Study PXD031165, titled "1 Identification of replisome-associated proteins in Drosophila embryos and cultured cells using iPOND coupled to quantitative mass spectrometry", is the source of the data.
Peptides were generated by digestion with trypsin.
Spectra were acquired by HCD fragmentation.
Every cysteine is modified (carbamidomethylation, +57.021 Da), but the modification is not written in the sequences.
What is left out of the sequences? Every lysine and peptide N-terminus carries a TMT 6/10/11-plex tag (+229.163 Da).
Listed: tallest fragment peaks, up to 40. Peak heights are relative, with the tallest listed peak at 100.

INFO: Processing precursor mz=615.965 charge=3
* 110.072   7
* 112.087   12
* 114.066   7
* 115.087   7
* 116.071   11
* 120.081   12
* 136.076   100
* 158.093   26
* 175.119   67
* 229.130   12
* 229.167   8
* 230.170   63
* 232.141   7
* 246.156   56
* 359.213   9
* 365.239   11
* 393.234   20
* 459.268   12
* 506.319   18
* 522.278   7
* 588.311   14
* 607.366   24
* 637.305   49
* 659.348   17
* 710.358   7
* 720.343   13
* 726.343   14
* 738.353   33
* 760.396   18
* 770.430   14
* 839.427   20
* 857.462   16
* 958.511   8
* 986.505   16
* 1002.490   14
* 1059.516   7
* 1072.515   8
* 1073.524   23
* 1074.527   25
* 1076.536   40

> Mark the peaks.
| m/z | ion |
|---|---|
| 175.12 | y1 +R |
| 232.14 | y2 +G |
| 459.27 | y4 +NI |
| 588.31 | y5 +E |
| 659.35 | y6 +A |
| 760.40 | y7 +T |
| 359.21 | b1 +E |
| 522.28 | b2 +Y |
| 637.31 | b3 +D |
| 738.35 | b4 +T |
| 158.09 | y1-NH3 |
| 720.34 | b4-H2O |
| 710.36 | a4 |
| 112.09 | Imm-R-NH3 |
| 136.08 | Imm-Y |
| 230.17 | cleaved tag |

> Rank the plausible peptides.
  EYDTYGQTAENIGR [99%]

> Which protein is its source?
DnaJ homolog l(2)tid, mitochondrial (l(2)tid, Q27237), residues 125 to 138; the same sequence is also encoded elsewhere (other genes: 3).

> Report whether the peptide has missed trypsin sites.
No missed cleavages.

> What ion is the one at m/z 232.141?
Ion y2 is the peak at m/z 232.141: the last 2 residues (GR), charge 1+.

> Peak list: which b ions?
b1, b2, b3 and b4.